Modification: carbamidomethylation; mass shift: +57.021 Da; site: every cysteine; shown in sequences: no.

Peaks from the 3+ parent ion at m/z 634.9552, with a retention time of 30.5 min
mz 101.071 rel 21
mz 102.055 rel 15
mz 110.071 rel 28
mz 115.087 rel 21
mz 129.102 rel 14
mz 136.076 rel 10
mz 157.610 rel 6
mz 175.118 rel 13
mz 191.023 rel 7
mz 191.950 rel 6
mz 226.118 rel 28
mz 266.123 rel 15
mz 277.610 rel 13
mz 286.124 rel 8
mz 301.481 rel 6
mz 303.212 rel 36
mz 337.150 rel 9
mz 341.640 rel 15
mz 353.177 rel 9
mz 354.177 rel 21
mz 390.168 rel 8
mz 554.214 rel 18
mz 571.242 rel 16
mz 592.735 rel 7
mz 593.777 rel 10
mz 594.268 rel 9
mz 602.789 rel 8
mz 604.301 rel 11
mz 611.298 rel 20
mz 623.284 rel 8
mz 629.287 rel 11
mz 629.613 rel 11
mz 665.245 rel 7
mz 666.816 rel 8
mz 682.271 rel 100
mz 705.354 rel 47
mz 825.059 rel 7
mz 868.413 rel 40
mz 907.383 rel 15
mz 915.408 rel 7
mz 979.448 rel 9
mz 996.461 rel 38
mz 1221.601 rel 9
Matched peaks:
| m/z | ion |
|---|---|
| 175.12 | y1 +R |
| 303.21 | y2 +K |
| 604.30 | y5 +EGD |
| 705.35 | y6 +T |
| 353.18 | y6^2 |
| 868.41 | y7 +Y |
| 996.46 | y8 +Q |
| 1221.60 | y10 +PQ |
| 611.30 | y10^2 |
| 266.12 | b2 +HQ |
| 554.21 | b4 +CQ |
| 277.61 | b4^2 |
| 682.27 | b5 +Q |
| 341.64 | b5^2 |
| 390.17 | b6^2 +P |
| 907.38 | b7 +Q |
| 979.45 | y8-NH3 |
| 602.79 | y10-NH3^2 |
| 666.82 | y11-NH3^2 |
| 665.25 | b5-NH3 |
| 629.29 | p-NH3^3 |
| 226.12 | int(QP) |
| 354.18 | int(QQP) |
| 101.07 | imm(Q) |
| 102.06 | imm(E) |
| 110.07 | imm(H) |
| 136.08 | imm(Y) |
Proposed sequence: HQCQQPQQYTEGDKR (very high, 99%)
Modified residues: only the fixed ones | Mass error: -0.0 ppm | Intensity explained: 79% | Bonds covered: 10 of 14 | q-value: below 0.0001 | Neutral mass: 1901.844 Da | Order taken from the database: H1-Q2, C3-Q4, E11-D13

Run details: Proteolysis: trypsin. The instrument was Orbitrap Exploris 480, and the fragmentation method was HCD.